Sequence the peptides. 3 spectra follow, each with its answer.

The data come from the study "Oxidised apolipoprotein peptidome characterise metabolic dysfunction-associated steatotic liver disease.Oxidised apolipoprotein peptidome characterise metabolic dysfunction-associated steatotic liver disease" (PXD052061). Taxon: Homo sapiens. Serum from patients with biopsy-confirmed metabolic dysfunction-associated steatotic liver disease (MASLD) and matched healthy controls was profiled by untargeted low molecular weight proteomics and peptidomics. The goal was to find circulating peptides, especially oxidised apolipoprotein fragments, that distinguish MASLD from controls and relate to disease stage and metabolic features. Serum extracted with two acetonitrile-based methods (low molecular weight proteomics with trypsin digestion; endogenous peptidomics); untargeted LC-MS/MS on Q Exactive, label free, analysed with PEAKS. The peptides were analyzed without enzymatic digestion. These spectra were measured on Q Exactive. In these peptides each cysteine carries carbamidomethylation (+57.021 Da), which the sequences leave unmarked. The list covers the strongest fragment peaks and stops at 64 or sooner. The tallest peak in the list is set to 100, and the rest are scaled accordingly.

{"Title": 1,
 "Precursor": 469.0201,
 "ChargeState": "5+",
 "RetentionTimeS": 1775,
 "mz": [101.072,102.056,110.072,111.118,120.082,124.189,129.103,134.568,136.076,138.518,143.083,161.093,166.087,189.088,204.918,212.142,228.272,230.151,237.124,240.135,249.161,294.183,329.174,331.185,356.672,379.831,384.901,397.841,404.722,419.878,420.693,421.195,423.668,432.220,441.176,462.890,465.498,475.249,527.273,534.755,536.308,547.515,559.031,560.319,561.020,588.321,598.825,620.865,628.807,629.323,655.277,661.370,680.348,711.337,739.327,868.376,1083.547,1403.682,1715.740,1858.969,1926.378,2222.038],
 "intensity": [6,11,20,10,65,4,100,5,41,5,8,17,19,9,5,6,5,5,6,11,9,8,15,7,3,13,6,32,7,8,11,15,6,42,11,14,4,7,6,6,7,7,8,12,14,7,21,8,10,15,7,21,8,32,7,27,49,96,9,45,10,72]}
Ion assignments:
| m/z | ion |
|---|---|
| 432.220 | y4 |
| 560.319 | y5 |
| 661.370 | y6 |
| 331.185 | y6++ |
| 404.722 | y7++ |
| 1083.547 | y10 |
| 598.825 | y11++ |
| 680.348 | y12++ |
| 189.088 | b2 |
| 441.176 | b8++ |
| 2222.038 | y20-H2O |
| 161.093 | a2 |
| 102.056 | imm(E) |
| 110.072 | imm(H) |
| 120.082 | imm(F) |
| 136.076 | imm(Y) |
Interpretation: TSSDHTDHTYLSSTFTKGERA
Certainty: very likely, 90%
Monoisotopic mass: 2340.0618 Da
Backbone bonds with an ion: 9 of 20
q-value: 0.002
From protein: Protein HEG homolog 1 (HEG1, Q9ULI3)

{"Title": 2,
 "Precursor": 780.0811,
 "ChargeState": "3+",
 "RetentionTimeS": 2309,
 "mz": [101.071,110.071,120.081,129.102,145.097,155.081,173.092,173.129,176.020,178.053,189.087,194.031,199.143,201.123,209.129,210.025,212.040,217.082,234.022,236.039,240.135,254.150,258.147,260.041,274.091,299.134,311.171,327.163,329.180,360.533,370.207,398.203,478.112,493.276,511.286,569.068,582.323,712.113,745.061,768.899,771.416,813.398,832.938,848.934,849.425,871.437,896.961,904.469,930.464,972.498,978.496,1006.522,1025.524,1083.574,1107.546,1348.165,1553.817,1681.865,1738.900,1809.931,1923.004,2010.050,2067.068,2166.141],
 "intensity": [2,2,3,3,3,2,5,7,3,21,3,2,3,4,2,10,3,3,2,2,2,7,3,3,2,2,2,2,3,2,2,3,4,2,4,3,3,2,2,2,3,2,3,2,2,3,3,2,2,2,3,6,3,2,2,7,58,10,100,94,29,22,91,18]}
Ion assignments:
| m/z | ion |
|---|---|
| 209.129 | y3++ |
| 1553.817 | y13 |
| 1681.865 | y14 |
| 1738.900 | y15 |
| 1809.931 | y16 |
| 1923.004 | y17 |
| 2010.050 | y18 |
| 2067.068 | y19 |
| 2166.141 | y20 |
| 1083.574 | y20++ |
| 173.092 | b2 |
| 329.180 | b4 |
| 768.899 | y13-NH3++ |
| 896.961 | y16-NH3++ |
| 1025.524 | y19-NH3++ |
| 155.081 | b2-H2O |
| 254.150 | b3-H2O |
| 311.171 | b4-H2O |
| 398.203 | b5-H2O |
| 511.286 | b6-H2O |
| 582.323 | b7-H2O |
| 145.097 | a2 |
| 173.129 | int(TV-CO) |
| 201.123 | int(TV) |
| 240.135 | int(TVG-H2O) |
| 258.147 | int(TVG) |
| 370.207 | int(LAGQ) |
| 101.071 | imm(Q) |
Interpretation: ATVGSLAGQPLQERAQAWGERL
Certainty: very likely, 90%
Monoisotopic mass: 2337.2189 Da
Backbone bonds with an ion: 9 of 21
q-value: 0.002
From protein: Apolipoprotein E (APOE, P02649)

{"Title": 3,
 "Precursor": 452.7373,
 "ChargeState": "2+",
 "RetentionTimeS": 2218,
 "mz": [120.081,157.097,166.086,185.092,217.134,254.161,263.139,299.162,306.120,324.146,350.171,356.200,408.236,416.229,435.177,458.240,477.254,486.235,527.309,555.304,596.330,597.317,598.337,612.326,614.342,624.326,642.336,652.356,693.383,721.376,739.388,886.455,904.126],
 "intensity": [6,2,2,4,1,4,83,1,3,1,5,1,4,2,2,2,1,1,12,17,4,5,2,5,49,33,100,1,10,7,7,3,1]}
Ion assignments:
| m/z | ion |
|---|---|
| 166.086 | y1 |
| 263.139 | y2 |
| 350.171 | y3 |
| 254.161 | b2 |
| 408.236 | b4 |
| 555.304 | b5 |
| 642.336 | b6 |
| 739.388 | b7 |
| 624.326 | b6-H2O |
| 721.376 | b7-H2O |
| 527.309 | a5 |
| 614.342 | a6 |
| 157.097 | int(SP-CO) |
| 185.092 | int(SP) |
| 486.235 | int(PPGFS) |
| 120.081 | imm(F) |
Interpretation: RPPGFSPF
Certainty: very likely, 90%
Monoisotopic mass: 903.4603 Da
Backbone bonds with an ion: 5 of 7
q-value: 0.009
From protein: Kininogen-1 (KNG1, P01042)